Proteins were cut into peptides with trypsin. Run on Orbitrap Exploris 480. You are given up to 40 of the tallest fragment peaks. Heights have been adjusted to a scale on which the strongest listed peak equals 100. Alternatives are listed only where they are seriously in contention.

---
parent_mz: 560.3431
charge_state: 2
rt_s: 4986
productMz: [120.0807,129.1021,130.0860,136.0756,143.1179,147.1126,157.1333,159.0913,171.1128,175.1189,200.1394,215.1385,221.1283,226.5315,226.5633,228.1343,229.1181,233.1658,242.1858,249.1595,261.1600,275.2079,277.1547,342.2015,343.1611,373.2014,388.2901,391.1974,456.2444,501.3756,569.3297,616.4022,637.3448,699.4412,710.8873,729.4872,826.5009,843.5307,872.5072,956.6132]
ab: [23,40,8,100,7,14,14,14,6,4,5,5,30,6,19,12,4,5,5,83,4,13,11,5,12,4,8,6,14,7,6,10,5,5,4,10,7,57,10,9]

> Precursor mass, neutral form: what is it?
1118.672 Da. Working: subtract the proton mass 1.00728 from the m/z, then multiply by 2.

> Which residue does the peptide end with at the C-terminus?
Lysine [K].

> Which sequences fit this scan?
* YINLDLLKK	99%

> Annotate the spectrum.
129.1021 y(1)-H2O+
130.0860 y(1)-NH3+
136.0756 immonium Y
147.1126 y(1)+
200.1394 int IN-CO
228.1343 int IN
229.1181 int LD
242.1858 int LK
249.1595 a(2)+
275.2079 y(2)+
277.1547 b(2)+
342.2015 int LDL
343.1611 int NLD
388.2901 y(3)+
391.1974 b(3)+
456.2444 int INLD
501.3756 y(4)+
616.4022 y(5)+
729.4872 y(6)+
826.5009 y(7)-NH3+
843.5307 y(7)+
956.6132 y(8)+

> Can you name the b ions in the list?
b2 and b3.

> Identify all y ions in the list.
y1, y2, y3, y4, y5, y6, y7 and y8.

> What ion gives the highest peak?
The signal at m/z 136.0756 is annotated immonium Y: the immonium ion of tyrosine.

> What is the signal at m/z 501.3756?
You are looking at y(4)+ at m/z 501.3756, which corresponds to the last 4 residues (LLKK), charge 1+.